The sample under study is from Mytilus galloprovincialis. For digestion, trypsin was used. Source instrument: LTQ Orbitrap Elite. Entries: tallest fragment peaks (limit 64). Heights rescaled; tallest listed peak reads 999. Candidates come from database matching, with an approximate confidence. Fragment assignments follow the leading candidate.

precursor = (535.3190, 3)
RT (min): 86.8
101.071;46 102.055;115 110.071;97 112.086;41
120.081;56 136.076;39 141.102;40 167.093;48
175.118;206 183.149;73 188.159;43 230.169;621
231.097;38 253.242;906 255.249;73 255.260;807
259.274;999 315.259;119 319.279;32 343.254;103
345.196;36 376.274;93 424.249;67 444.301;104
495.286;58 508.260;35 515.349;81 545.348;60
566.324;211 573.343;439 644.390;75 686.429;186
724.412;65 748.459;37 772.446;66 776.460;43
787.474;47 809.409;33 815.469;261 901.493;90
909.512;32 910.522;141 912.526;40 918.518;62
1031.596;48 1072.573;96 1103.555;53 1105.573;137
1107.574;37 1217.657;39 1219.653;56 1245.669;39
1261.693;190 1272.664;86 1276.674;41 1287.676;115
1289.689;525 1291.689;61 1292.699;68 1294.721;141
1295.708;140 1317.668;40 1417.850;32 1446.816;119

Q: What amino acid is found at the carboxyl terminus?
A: Arginine, i.e. R.

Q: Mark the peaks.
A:
230.169 → whole tag
573.343 → b3+
815.469 → b5+
175.118 → y1+
1261.693 → y8+
686.429 → b4+
315.259 → a1+
102.055 → E immonium
444.301 → b2+
343.254 → b1+
1072.573 → b7+
901.493 → y5-NH3+
515.349 → y2-NH3+
644.390 → y3-NH3+
772.446 → y4-NH3+
918.518 → y5+
545.348 → a3+
1031.596 → y6+
787.474 → a5+
101.071 → Q immonium
112.086 → R-NH3 immonium

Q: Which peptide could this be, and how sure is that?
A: (tmt)-ITELEQEK(tmt)R - 99%

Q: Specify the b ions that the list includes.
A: b1, b2, b3, b4, b5 and b7.

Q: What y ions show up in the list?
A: y1, y5, y6 and y8.

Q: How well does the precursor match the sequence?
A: Compared with the calculated m/z (535.3188), the error amounts to +0.3 ppm.

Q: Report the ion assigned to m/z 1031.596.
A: m/z 1031.596 is identified as y6+, representing the last 6 residues (LEQEKR), charge 1+.